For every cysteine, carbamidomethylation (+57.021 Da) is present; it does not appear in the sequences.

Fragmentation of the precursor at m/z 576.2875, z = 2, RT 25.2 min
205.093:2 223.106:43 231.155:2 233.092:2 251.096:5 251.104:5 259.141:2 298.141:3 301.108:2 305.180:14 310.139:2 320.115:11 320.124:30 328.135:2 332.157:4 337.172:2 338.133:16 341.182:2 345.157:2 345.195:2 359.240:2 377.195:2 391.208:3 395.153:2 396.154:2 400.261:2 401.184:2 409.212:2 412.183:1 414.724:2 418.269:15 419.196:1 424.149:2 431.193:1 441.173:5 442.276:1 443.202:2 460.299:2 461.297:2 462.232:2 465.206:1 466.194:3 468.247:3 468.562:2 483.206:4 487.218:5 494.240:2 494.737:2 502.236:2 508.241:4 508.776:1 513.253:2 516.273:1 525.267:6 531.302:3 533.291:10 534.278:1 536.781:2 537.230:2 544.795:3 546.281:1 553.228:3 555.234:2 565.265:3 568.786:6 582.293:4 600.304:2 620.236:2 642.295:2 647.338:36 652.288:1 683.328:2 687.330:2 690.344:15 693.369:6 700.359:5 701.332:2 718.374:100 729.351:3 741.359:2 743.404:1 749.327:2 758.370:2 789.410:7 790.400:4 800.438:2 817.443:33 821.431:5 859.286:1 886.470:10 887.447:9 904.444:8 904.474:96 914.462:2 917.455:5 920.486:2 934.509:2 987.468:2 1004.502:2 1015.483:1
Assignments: 690.344 y6 | 789.410 y7 | 917.455 y8 | 1004.502 y9 | 345.157 b3-H2O | 987.468 y9-NH3 | 462.232 b4 | 494.240 y9-NH3 2+ | 359.240 y3 | 442.276 y4-H2O
Interpretation: FSQVDDTIAR 90%
Modified residues: none
Molecular formula: C49H78N14O18
Mass error: -1.2 ppm
Share of listed intensity explained: 6%
Backbone bonds with an ion: 5 of 9
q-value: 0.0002
From protein: histidine kinase (CCNA_00623, A0A0H3C466)
Residues the ladder does not order: D5-T7, I8-R10

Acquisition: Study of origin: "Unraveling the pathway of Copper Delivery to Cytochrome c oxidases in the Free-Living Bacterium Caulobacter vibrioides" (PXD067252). The sample was taken from Caulobacter vibrioides NA1000. Recorded for this sample: strain: NA1000; material: whole cells. enzyme=trypsin. Spectrometer: timsTOF Pro.